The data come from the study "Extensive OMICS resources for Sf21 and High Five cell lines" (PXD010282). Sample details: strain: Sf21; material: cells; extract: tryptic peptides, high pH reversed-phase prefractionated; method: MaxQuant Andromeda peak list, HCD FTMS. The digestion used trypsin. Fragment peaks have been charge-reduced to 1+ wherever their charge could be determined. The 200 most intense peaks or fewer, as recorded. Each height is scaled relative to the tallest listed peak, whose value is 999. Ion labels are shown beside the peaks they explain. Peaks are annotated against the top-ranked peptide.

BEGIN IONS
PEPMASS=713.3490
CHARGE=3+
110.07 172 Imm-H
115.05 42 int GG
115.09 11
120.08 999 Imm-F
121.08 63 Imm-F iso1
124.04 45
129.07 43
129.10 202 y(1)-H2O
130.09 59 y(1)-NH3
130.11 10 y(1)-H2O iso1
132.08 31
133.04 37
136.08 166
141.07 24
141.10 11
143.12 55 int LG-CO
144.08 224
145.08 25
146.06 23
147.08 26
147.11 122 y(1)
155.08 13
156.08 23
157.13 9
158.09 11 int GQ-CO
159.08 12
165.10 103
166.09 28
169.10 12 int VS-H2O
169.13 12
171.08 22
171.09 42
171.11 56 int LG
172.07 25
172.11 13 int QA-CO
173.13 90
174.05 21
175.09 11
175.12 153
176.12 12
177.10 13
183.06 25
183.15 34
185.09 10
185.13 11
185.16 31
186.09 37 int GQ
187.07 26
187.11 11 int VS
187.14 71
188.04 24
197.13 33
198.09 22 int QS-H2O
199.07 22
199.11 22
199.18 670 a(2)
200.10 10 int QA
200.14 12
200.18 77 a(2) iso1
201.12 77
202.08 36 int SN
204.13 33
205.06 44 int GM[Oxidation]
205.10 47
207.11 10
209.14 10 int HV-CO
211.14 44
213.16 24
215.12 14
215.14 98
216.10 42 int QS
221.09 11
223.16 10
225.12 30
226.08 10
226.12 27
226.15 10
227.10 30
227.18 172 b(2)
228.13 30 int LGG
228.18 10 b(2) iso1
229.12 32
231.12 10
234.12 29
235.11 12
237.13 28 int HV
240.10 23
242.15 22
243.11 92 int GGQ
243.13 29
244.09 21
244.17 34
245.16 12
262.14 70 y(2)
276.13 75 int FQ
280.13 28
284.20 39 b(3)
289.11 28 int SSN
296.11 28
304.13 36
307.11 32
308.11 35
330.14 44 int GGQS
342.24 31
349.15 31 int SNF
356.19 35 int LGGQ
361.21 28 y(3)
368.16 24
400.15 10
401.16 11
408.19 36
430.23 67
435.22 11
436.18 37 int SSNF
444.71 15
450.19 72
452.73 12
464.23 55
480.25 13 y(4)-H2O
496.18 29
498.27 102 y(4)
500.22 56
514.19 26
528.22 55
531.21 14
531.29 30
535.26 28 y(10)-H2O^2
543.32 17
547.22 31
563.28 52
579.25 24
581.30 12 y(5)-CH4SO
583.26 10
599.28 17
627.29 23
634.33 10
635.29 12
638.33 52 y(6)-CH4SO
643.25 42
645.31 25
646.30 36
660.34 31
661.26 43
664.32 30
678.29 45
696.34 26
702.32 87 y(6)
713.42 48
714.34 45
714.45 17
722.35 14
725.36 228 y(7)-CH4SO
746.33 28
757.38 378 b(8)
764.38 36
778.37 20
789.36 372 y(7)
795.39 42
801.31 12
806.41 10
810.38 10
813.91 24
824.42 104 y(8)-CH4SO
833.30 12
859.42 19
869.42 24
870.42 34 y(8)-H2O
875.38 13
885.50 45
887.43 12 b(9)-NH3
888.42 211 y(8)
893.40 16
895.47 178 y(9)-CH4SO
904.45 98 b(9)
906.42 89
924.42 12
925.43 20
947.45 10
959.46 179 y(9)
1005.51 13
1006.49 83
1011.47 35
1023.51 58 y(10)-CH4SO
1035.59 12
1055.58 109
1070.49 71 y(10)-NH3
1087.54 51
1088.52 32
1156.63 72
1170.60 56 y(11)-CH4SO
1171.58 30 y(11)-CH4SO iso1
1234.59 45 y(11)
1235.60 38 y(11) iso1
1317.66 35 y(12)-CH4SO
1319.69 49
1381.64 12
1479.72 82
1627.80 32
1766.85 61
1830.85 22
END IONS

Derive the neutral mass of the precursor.
That works out to 2137.025 Da: (m/z − 1.00728) × 3.

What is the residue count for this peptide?
It contains 20 residues.

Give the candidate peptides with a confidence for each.
#1 LLGGQSSNFFQAVSGM[Oxidation]HVDK (prob. 0.99)